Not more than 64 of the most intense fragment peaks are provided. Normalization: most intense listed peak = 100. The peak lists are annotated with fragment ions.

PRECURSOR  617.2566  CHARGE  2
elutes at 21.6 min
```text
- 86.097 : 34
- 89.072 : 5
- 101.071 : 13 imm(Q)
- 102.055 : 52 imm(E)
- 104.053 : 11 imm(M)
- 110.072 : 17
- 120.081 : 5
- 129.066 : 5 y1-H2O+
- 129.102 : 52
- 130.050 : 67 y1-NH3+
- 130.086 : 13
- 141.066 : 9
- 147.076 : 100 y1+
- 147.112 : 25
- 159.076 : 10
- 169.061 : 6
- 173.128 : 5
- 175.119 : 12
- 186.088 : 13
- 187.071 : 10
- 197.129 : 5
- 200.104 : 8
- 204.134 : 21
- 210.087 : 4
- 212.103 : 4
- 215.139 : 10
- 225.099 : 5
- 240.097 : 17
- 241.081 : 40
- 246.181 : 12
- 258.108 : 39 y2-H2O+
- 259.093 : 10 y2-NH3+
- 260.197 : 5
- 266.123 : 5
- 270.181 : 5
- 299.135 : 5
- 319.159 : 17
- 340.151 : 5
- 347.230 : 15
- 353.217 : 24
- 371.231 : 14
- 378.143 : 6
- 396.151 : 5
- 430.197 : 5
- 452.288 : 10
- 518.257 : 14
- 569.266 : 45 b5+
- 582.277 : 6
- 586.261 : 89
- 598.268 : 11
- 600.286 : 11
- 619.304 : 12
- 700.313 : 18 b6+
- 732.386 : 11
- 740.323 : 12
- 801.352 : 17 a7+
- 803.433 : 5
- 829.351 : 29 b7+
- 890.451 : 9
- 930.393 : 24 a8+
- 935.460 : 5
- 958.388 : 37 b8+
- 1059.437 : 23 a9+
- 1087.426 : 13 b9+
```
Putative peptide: RPAEDMEEEQ
Certainty: 0.99
Formula: C48H76N14O22S | Bond coverage: 5 of 9 | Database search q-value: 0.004 | From protein: Heterogeneous nuclear ribonucleoprotein K (HNRNPK, P61978) | Location: 22-31 | Organism: Homo sapiens | Precursor neutral mass: 1232.499 Da | Termini: one end was not made by the enzyme

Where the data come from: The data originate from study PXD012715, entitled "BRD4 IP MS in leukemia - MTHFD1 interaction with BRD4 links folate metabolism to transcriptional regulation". Source organism: Homo sapiens. Experimental condition: material: nuclear extract of leukemia cells; extract: BRD4 immunopurification, on-bead digest. Enzymatic digestion was performed using trypsin. These are HCD spectra acquired on Q Exactive.